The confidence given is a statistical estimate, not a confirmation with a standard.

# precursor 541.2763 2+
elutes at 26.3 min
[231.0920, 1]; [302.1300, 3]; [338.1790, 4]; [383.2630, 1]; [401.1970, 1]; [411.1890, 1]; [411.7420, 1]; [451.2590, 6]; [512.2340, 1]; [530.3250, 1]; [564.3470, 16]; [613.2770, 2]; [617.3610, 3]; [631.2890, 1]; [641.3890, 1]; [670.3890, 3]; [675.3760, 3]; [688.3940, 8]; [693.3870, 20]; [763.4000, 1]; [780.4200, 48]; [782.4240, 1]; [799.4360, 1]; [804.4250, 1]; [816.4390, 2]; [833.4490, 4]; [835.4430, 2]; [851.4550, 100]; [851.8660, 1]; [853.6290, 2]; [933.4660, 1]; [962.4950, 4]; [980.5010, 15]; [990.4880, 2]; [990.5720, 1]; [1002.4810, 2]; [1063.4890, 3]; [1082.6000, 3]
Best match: TEASELLRY
Confidence: 99%
Modifications: none
Calculated monoisotopic mass: 1080.5451 Da
Intensity explained: 84%
Protein match: Protein unc-13 homolog D (UNC13D, Q70J99)
Protein's organism: Homo sapiens
Order taken from the database: R8-Y9
Fragment annotation: y2 338.18 | y3 451.26 | y4 564.35 | y5 693.39 | y6 780.42 | y7 851.46 | y8 980.50 | b2 231.09 | b3 302.13 | b6 631.29 | y5-18 675.38 | y6-17 763.40 | y7-18 833.45 | y8-18 962.50 | b6-18 613.28 | internal ASEL 401.20

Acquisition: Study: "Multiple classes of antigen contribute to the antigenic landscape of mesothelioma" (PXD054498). The sample analysed here came from Homo sapiens. Conditions of this sample: material: pleural effusion cells; clinical group: epithelioid malignant pleural mesothelioma; extract: HLA class I peptides (W6/32 immunoprecipitation). No protease was used to prepare these peptides. Instrument used: Bruker Daltonics timsTOF series.